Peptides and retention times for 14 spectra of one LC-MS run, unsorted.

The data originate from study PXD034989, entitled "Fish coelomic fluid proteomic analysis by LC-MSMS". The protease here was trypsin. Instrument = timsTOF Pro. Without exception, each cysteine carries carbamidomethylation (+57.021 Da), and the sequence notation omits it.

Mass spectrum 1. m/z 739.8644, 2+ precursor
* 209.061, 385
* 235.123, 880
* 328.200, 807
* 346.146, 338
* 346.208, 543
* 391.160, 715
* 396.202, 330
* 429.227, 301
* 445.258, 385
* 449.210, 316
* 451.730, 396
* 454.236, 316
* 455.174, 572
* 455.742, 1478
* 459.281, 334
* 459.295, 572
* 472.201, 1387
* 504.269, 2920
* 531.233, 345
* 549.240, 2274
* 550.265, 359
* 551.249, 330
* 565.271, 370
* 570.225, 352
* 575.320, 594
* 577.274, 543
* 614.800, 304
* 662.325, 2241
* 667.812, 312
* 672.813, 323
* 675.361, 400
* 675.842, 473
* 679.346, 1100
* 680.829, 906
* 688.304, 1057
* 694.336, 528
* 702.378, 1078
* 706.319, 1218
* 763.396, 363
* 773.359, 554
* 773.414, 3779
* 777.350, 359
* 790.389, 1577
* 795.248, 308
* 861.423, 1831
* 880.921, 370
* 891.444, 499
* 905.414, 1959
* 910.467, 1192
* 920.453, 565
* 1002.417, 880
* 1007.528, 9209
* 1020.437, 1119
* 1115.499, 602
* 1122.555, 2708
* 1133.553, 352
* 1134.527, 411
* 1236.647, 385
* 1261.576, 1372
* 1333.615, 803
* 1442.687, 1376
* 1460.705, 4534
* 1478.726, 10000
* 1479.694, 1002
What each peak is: 346.208 [y3 +QAK]; 459.295 [y4 +L]; 702.378 [y6 +QD]; 773.414 [y7 +A]; 910.467 [y8 +H]; 455.742 [y8^2]; 1007.528 [y9 +P]; 504.269 [y9^2]; 1122.555 [y10 +D]; 472.201 [b4]; 706.319 [b6 +PH]; 777.350 [b7 +A]; 905.414 [b8 +Q]; 1020.437 [b9 +D]; 1261.576 [b11 +LQ]; 328.200 [y3-H2O]; 455.174 [b4-NH3]; 551.249 [b5-H2O]; 688.304 [b6-H2O]; 1002.417 [b9-H2O]; 1115.499 [b10-H2O]; 1478.726 [precursor]; 549.240 [int PHAQD]; 662.325 [int PHAQDL]
Assignment: ENLDPHAQDLQAK
Reliability: firm
Eluted at 23.5 min

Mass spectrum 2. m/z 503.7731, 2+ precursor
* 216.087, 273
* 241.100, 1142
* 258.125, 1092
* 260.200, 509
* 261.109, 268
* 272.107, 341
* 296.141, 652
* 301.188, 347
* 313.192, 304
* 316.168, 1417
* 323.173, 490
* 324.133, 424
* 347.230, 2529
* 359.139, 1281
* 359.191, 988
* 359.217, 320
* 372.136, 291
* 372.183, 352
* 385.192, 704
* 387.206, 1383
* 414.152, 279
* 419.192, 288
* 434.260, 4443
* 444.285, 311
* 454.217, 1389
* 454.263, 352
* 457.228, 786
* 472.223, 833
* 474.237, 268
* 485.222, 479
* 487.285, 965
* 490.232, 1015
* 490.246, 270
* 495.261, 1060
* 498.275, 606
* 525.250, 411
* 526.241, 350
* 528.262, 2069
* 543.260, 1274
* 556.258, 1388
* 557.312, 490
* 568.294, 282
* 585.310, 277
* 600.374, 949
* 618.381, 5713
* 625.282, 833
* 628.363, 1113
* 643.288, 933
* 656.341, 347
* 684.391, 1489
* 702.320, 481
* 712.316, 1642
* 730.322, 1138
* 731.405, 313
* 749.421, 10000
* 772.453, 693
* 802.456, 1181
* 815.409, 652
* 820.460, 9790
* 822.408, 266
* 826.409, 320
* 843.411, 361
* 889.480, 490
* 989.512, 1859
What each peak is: 260.200 [y2 +LK]; 347.230 [y3 +S]; 434.260 [y4 +S]; 618.381 [y6 +IA]; 749.421 [y7 +M]; 820.460 [y8 +A]; 258.125 [b2 +WA]; 487.285 [y5-H2O]; 600.374 [y6-H2O]; 731.405 [y7-H2O]; 802.456 [y8-H2O]; 495.261 [precursor-NH3^2]; 316.168 [int AMI]; 359.191 [int IASS]; 387.206 [int AMIA]
Assignment: WAMIASSLK
Reliability: firm
Eluted at 54.3 min

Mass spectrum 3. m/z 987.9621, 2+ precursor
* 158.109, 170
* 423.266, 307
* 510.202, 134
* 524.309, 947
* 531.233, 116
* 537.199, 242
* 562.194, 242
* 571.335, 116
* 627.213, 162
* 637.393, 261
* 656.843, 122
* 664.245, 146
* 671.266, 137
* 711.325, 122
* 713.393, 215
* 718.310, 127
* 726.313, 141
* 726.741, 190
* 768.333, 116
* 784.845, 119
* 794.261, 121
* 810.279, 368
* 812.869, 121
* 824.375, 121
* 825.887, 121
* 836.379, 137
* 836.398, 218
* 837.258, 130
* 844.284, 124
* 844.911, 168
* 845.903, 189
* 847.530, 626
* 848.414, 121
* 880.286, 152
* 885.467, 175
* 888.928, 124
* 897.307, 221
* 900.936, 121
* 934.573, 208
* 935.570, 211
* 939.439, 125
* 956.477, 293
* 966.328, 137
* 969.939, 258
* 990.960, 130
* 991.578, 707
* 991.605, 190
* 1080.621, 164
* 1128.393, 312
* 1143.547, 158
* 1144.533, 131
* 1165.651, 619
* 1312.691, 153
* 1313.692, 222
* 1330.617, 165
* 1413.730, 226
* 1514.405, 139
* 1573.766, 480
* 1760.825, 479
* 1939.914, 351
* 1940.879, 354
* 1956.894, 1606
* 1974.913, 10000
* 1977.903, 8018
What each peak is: 423.266 [y3 +LYK]; 524.309 [y4 +T]; 637.393 [y5 +L]; 847.530 [y7 +PL]; 934.573 [y8 +S]; 991.578 [y9 +G]; 1165.651 [y11 +SS]; 1312.691 [y12 +M[Oxidation]]; 656.843 [y12^2]; 1413.730 [y13 +T]; 1573.766 [y14 +C]; 844.911 [y15^2 +D]; 562.194 [b5]; 810.279 [b7 +TM[Oxidation]]; 897.307 [b8 +S]; 1128.393 [b11 +SGS]; 836.379 [y15-NH3^2]; 880.286 [b8-NH3]; 966.328 [b9-H2O]; 1974.913 [precursor]; 935.570 [y8+i]; 1313.692 [y12+i]
Assignment: TNADCTM[Oxidation]SSGSPLLTLYK
Reliability: firm
Eluted at 62.8 min

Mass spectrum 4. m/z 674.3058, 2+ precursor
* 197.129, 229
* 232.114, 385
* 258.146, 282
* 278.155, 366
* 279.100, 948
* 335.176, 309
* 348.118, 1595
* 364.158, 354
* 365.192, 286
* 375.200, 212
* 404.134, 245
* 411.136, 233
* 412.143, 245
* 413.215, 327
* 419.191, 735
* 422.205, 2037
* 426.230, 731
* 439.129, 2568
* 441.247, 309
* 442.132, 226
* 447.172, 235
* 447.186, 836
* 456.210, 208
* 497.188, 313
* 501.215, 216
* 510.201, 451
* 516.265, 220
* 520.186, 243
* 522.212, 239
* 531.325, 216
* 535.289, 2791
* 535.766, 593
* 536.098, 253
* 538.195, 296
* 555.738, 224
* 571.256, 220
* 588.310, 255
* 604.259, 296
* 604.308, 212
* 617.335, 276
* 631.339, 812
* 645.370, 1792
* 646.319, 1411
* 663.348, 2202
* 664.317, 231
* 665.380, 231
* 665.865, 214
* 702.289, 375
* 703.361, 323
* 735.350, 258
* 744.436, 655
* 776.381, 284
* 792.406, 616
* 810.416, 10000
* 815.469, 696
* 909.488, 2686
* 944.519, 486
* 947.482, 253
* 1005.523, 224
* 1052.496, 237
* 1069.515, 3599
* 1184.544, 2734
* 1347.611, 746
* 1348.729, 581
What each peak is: 278.155 [y2 +MK]; 335.176 [y3 +G]; 422.205 [y4 +S]; 535.289 [y5 +L]; 663.348 [y6 +Q]; 810.416 [y7 +F]; 909.488 [y8 +V]; 1069.515 [y9 +C]; 1184.544 [y10 +D]; 279.100 [b2 +YD]; 439.129 [b3 +C]; 538.195 [b4 +V]; 646.319 [y6-NH3]; 792.406 [y7-H2O]; 1052.496 [y9-NH3]; 520.186 [b4-H2O]; 411.136 [a3]; 510.201 [a4]; 1347.611 [precursor]; 258.146 [int LSG]; 375.200 [int VFQ]
Assignment: YDCVFQLSGMK
Reliability: firm
Eluted at 63.0 min

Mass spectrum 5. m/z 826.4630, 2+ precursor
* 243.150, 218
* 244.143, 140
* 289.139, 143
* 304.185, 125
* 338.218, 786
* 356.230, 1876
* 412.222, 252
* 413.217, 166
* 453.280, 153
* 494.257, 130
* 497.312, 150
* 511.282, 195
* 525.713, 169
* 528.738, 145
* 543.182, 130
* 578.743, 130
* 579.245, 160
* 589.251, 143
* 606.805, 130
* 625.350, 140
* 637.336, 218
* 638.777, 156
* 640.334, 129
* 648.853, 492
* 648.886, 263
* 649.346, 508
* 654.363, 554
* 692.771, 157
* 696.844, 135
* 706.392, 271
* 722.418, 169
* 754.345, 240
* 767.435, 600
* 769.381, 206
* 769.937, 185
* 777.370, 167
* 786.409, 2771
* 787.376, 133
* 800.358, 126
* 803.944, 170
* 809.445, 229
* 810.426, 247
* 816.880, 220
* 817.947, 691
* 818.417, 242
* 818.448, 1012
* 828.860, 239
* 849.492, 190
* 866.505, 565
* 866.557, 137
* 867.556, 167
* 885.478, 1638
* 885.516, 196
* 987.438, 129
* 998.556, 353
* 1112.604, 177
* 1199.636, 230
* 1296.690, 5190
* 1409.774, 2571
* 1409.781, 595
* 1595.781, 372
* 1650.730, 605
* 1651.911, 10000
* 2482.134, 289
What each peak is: 786.409 [y7]; 885.478 [y8 +V]; 998.556 [y9 +I]; 1112.604 [y10 +N]; 1199.636 [y11 +S]; 1296.690 [y12 +P]; 648.853 [y12^2]; 1409.774 [y13 +L]; 243.150 [b2 +NK]; 356.230 [b3 +L]; 453.280 [b4 +P]; 654.363 [b6 +SN]; 767.435 [b7 +I]; 866.505 [b8 +V]; 625.350 [b12^2]; 769.381 [y7-NH3]; 640.334 [y12-NH3^2]; 338.218 [b3-H2O]; 637.336 [b6-NH3]; 849.492 [b8-NH3]; 817.947 [precursor-NH3^2]; 1651.911 [precursor]; 412.222 [int LPSN]; 818.448 [precursor-NH3^2+i]
Assignment: NKLPSNIVPNTAVER
Reliability: firm
Eluted at 40.2 min

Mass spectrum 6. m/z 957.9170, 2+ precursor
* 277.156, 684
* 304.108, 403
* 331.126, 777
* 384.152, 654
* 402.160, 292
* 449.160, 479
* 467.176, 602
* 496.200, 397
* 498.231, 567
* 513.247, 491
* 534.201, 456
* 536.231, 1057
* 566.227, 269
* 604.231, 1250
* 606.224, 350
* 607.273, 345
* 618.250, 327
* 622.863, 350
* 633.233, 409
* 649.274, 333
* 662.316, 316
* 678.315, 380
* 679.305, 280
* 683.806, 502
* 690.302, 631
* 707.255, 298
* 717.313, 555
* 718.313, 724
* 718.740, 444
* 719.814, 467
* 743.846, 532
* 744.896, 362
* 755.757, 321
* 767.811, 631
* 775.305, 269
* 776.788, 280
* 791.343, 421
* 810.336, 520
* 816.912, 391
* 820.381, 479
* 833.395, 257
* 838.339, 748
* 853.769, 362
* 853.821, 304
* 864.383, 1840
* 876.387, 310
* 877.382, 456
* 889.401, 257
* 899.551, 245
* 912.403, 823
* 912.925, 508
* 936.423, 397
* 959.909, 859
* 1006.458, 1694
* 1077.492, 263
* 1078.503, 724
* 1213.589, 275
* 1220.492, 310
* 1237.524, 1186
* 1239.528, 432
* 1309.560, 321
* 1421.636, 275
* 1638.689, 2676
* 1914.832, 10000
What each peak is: 467.176 [y3 +CCK]; 604.231 [y4 +H]; 717.313 [y5 +L]; 864.383 [y6 +F]; 1006.458 [y8 +AA]; 1077.492 [y9 +A]; 1237.524 [y10 +C]; 690.302 [y12^2 +AA]; 1638.689 [y15 +SDG]; 876.387 [y16^2 +I]; 277.156 [b2 +YI]; 536.231 [b5 +SDG]; 607.273 [b6 +A]; 678.315 [b7 +A]; 838.339 [b8 +C]; 449.160 [y3-H2O]; 1220.492 [y10-NH3]; 767.811 [y14-NH3^2]; 1914.832 [precursor]; 331.126 [int SDGA]
Assignment: YISDGAACAAAFLHCCK
Reliability: firm
Eluted at 66.5 min

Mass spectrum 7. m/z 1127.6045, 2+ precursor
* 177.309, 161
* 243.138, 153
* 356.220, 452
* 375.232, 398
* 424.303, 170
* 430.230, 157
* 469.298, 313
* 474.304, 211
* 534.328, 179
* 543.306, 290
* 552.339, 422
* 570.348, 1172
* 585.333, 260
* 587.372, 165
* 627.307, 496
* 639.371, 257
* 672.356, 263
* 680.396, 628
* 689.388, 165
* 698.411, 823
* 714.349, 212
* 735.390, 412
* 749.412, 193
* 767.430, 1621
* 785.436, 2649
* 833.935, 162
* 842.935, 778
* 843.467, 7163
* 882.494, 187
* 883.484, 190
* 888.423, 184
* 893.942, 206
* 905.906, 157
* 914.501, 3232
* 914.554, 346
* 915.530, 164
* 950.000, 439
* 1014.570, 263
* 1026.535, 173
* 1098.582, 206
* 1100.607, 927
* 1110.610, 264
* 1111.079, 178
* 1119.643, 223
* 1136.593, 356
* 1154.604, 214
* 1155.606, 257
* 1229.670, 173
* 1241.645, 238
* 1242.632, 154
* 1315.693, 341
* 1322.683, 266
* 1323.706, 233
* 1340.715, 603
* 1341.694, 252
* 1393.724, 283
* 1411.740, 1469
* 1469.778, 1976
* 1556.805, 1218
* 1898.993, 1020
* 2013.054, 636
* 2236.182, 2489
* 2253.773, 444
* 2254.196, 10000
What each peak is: 375.232 [y3 +SIR]; 474.304 [y4 +V]; 689.388 [y6 +QS]; 843.467 [y8 +PG]; 914.501 [y9 +A]; 1100.607 [y11 +SV]; 1315.693 [y13 +SQ]; 1469.778 [y15 +PG]; 735.390 [y15^2]; 1556.805 [y16 +S]; 842.935 [y17^2 +Q]; 1898.993 [y19 +LT]; 950.000 [y19^2]; 243.138 [b2 +EI]; 356.220 [b3 +I]; 469.298 [b4 +L]; 570.348 [b5 +T]; 698.411 [b6 +Q]; 785.436 [b7 +S]; 882.494 [b8 +P]; 1026.535 [b10 +GS]; 1154.604 [b11 +Q]; 1241.645 [b12 +S]; 1340.715 [b13 +V]; 1411.740 [b14 +A]; 672.356 [y6-NH3]; 833.935 [y17-H2O^2]; 552.339 [b5-H2O]; 680.396 [b6-H2O]; 767.430 [b7-H2O]; 1136.593 [b11-H2O]; 1322.683 [b13-H2O]; 1393.724 [b14-H2O]; 2254.196 [precursor]; 430.230 [int LTQS]; 1155.606 [b11+i]
Assignment: EIILTQSPGSQSVAPGQSVSIR
Reliability: firm
Eluted at 63.0 min

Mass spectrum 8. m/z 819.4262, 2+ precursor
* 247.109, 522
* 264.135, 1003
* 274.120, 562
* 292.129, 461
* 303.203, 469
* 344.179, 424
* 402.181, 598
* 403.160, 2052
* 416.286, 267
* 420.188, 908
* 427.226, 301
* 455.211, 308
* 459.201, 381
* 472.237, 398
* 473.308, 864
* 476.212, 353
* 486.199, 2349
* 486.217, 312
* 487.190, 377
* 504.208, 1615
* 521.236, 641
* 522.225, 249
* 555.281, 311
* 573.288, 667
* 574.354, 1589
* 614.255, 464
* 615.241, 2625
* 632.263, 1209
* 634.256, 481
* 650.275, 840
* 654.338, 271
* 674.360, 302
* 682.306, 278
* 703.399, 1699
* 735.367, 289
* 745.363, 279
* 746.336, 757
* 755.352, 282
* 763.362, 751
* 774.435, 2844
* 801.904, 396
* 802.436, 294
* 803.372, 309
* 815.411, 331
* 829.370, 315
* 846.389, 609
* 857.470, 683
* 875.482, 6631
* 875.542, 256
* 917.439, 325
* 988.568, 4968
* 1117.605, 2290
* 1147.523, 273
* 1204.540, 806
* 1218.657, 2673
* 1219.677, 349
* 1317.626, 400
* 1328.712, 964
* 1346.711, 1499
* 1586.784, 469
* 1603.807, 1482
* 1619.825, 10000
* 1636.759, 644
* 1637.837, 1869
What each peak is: 303.203 [y3 +VGK]; 416.286 [y4 +L]; 473.308 [y5 +G]; 574.354 [y6 +T]; 703.399 [y7 +E]; 774.435 [y8 +A]; 875.482 [y9 +T]; 988.568 [y10 +I]; 1117.605 [y11 +E]; 1218.657 [y12 +T]; 1346.711 [y13 +Q]; 292.129 [b2 +QY]; 420.188 [b3 +Q]; 521.236 [b4 +T]; 650.275 [b5 +E]; 763.362 [b6 +I]; 857.470 [y9-H2O]; 1328.712 [y13-H2O]; 274.120 [b2-H2O]; 402.181 [b3-H2O]; 403.160 [b3-NH3]; 504.208 [b4-NH3]; 632.263 [b5-H2O]; 746.336 [b6-NH3]; 917.439 [b8-H2O]; 1147.523 [b10-H2O]; 1204.540 [b11-H2O]; 1317.626 [b12-H2O]; 264.135 [a2]; 735.367 [a6]; 1637.837 [precursor]; 344.179 [int TEI]; 472.237 [int QTEI]
Assignment: QYQTEITAETGLVGK
Reliability: firm
Eluted at 51.7 min

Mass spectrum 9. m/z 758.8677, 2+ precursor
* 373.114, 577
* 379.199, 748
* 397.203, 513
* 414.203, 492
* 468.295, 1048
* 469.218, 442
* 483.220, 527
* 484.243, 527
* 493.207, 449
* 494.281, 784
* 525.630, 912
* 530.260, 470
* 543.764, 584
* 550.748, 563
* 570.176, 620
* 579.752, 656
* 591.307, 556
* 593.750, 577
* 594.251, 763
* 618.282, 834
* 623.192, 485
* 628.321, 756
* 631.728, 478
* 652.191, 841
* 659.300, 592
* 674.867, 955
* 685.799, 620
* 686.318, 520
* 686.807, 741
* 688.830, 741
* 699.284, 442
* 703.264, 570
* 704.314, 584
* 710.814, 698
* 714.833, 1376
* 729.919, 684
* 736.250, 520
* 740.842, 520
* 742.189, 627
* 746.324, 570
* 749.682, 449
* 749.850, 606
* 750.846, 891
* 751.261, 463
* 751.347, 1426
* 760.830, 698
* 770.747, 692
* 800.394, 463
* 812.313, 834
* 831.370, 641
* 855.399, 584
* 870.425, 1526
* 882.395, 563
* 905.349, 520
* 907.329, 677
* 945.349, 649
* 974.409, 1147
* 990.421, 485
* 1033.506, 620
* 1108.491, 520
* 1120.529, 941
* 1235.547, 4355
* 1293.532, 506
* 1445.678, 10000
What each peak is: 468.295 [y4]; 628.321 [y5 +C]; 870.425 [y7 +QN]; 1033.506 [y8 +Y]; 1120.529 [y9 +S]; 1235.547 [y10 +D]; 618.282 [y10^2]; 1445.678 [y12 +PI]; 397.203 [b4]; 484.243 [b5 +S]; 593.750 [b10^2]; 685.799 [b12^2 +LA]; 714.833 [y12-NH3^2]; 379.199 [b4-H2O]; 749.850 [precursor-H2O^2]; 493.207 [int SYQN]; 594.251 [b10^2+i]
Assignment: APIDSYQNCHLAK
Reliability: firm
Eluted at 25.1 min

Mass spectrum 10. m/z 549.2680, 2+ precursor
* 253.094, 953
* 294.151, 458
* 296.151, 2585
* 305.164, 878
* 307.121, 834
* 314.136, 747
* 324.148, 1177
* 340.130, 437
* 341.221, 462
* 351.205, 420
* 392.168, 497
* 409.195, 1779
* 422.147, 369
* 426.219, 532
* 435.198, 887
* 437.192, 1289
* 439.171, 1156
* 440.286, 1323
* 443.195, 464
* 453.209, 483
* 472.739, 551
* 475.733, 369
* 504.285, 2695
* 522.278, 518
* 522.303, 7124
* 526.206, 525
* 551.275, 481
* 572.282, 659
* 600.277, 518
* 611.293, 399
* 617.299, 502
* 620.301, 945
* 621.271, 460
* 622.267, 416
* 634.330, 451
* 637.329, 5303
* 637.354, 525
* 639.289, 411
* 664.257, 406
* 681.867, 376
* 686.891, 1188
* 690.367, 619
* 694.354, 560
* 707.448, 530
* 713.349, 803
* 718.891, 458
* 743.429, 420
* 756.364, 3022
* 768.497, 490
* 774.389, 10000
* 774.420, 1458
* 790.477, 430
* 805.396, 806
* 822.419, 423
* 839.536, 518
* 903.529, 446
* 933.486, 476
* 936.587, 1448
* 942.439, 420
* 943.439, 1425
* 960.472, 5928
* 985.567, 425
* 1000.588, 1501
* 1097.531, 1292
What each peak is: 522.303 [y4]; 637.329 [y5 +D]; 774.389 [y6 +H]; 960.472 [y7 +W]; 324.148 [b2 +HW]; 305.164 [y2-NH3]; 620.301 [y5-NH3]; 943.439 [y7-NH3]; 443.195 [b3-H2O]; 453.209 [b7-H2O^2]; 296.151 [a2]; 1097.531 [precursor]; 253.094 [int HD]; 439.171 [int WHD]; 526.206 [int WHDS]
Assignment: HWHDSLFR
Reliability: firm
Eluted at 23.3 min

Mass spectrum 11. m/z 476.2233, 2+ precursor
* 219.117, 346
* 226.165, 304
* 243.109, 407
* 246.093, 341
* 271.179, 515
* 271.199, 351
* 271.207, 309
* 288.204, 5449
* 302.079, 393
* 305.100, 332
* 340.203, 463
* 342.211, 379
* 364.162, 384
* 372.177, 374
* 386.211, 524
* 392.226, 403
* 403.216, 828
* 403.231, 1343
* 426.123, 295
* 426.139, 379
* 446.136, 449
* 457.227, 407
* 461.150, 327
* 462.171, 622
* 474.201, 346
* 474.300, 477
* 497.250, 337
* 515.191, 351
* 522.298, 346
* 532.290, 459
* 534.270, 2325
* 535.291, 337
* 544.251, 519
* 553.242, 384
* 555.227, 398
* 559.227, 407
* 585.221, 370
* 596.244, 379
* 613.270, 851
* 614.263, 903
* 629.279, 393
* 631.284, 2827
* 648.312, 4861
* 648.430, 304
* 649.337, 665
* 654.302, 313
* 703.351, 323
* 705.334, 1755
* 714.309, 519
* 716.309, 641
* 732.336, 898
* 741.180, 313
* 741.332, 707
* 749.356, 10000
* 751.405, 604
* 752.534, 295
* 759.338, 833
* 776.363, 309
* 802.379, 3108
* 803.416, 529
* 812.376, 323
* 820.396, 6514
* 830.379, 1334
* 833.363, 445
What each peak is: 288.204 [y2 +IR]; 403.231 [y3 +D]; 534.270 [y4 +M]; 648.312 [y5 +N]; 749.356 [y6 +T]; 820.396 [y7 +A]; 271.179 [y2-NH3]; 631.284 [y5-NH3]; 732.336 [y6-NH3]; 802.379 [y7-H2O]; 246.093 [int NM]; 474.201 [int NMDI]
Assignment: MATNMDIR
Reliability: firm
Eluted at 24.3 min

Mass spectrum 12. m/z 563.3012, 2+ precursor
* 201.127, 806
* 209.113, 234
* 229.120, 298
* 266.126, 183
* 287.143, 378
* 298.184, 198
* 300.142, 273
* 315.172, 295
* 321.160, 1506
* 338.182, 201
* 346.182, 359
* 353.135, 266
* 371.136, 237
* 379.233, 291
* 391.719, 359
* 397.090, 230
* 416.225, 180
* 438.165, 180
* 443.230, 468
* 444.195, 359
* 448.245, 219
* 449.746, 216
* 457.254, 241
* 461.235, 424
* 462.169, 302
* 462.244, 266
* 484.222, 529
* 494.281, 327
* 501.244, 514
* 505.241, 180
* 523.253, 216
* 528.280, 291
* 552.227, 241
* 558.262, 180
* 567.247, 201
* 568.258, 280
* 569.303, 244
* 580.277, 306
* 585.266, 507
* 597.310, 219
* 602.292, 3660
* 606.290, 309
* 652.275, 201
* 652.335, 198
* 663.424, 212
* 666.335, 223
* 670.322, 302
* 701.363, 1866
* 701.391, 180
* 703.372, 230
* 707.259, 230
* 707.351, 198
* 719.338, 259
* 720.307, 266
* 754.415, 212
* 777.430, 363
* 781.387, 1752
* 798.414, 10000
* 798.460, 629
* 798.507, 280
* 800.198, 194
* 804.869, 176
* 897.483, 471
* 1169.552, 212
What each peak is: 338.182 [y2 +YR]; 501.244 [y3 +Y]; 602.292 [y4 +T]; 701.363 [y5 +V]; 798.414 [y6 +P]; 897.483 [y7 +V]; 229.120 [b2 +DI]; 321.160 [y2-NH3]; 484.222 [y3-NH3]; 585.266 [y4-NH3]; 781.387 [y6-NH3]; 201.127 [a2]
Assignment: DIVPVTYYR
Reliability: firm
Eluted at 55.4 min

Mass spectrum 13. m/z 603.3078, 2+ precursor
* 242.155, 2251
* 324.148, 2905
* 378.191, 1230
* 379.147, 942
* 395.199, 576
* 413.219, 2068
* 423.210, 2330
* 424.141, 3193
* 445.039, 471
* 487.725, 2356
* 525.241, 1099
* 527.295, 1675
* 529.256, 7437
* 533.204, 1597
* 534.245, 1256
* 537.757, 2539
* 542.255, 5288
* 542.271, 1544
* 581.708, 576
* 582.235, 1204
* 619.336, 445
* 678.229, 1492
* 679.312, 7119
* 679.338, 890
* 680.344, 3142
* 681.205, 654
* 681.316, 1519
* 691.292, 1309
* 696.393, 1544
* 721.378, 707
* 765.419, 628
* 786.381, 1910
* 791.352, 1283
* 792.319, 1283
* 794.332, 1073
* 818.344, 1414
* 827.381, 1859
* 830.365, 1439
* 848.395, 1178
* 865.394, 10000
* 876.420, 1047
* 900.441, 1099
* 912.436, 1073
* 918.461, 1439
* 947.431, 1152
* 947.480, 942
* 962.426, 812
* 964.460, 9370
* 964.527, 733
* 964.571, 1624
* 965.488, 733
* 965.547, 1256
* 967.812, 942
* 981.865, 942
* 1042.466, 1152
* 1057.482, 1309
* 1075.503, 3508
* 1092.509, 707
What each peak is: 542.255 [y4]; 679.312 [y5 +H]; 865.394 [y6 +W]; 964.460 [y7 +V]; 1092.509 [y8 +Q]; 527.295 [b4]; 395.199 [y3-H2O]; 947.431 [y7-NH3]; 1075.503 [y8-NH3]; 537.757 [y8-H2O^2]; 1042.466 [b8-NH3]; 423.210 [int VWH]
Assignment: IQVWHEEHK
Reliability: firm
Eluted at 8.8 min

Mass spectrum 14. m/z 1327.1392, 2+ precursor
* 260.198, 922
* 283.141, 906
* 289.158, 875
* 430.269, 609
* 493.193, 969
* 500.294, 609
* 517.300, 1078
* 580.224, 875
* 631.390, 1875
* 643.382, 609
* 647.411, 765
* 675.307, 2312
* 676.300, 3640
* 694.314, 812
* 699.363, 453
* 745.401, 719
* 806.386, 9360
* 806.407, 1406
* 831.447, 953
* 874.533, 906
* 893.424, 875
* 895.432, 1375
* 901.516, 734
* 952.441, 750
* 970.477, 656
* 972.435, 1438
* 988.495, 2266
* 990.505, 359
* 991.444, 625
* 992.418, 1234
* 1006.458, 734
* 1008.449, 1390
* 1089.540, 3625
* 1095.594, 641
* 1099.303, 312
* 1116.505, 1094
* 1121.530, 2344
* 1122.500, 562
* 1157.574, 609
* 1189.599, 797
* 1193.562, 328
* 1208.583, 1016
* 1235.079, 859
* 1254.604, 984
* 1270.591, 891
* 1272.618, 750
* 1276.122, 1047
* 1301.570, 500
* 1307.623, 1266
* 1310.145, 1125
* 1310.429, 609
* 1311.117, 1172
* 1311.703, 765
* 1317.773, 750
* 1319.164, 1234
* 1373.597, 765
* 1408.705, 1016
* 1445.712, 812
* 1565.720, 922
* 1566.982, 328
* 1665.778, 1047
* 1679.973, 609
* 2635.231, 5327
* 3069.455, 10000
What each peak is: 260.198 [y2 +LK]; 517.300 [y4 +EQ]; 745.401 [y6 +DL]; 988.495 [y8 +NE]; 1089.540 [y9 +T]; 1445.712 [y12 +ENI]; 1270.591 [y22^2]; 493.193 [b4]; 580.224 [b5 +S]; 806.386 [b7 +LL]; 893.424 [b8 +S]; 1008.449 [b9 +D]; 1121.530 [b10 +L]; 1208.583 [b11 +S]; 1665.778 [b15]; 970.477 [y8-H2O]; 675.307 [b6-H2O]
Assignment: [Acetyl]-AEYSSLLSDLSENITNEDLEQLK
Reliability: firm
Eluted at 99.8 min